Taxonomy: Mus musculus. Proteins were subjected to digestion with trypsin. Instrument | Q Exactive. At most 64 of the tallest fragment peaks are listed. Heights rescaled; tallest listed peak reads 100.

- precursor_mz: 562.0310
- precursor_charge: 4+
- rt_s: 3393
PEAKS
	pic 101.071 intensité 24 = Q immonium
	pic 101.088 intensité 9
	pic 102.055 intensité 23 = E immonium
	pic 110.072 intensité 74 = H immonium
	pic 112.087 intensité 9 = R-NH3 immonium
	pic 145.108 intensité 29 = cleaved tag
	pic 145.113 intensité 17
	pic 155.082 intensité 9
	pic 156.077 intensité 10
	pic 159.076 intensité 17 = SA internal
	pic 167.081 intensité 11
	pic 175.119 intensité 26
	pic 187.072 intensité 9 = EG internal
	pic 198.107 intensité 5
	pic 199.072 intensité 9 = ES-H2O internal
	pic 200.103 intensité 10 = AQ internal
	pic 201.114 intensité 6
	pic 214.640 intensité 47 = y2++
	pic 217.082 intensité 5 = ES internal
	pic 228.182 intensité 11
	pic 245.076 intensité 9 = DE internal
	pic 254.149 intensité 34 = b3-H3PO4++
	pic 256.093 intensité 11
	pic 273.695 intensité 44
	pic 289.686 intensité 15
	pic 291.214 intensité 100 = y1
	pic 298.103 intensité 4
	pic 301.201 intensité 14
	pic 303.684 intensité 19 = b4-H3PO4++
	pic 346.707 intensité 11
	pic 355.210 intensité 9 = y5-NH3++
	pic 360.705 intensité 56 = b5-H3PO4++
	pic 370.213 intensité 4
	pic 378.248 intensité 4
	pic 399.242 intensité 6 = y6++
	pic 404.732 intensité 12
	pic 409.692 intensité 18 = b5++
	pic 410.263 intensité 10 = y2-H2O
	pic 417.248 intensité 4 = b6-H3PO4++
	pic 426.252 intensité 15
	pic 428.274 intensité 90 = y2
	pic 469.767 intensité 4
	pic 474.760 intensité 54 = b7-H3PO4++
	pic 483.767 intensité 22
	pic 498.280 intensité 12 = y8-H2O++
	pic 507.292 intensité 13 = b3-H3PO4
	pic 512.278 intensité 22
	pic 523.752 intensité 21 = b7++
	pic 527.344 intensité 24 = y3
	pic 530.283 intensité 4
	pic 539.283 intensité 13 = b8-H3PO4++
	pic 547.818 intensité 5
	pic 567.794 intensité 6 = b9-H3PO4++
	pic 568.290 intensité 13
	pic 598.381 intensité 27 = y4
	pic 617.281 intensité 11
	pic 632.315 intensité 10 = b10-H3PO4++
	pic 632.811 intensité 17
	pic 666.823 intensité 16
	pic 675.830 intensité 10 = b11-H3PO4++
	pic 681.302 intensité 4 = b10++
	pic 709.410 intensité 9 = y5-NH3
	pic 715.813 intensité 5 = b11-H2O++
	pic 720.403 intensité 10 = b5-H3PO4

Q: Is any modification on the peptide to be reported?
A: Modified: yes (an iTRAQ 4-plex tag on the N-terminus, phosphorylation on S3 and an iTRAQ 4-plex tag on K17).

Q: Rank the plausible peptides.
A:
1) [iTRAQ4plex]-RHS[Phospho]VNLDEGESAQAVHK[iTRAQ4plex] (99%)

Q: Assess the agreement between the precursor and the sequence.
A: Calc. m/z 562.0296, error +2.5 ppm.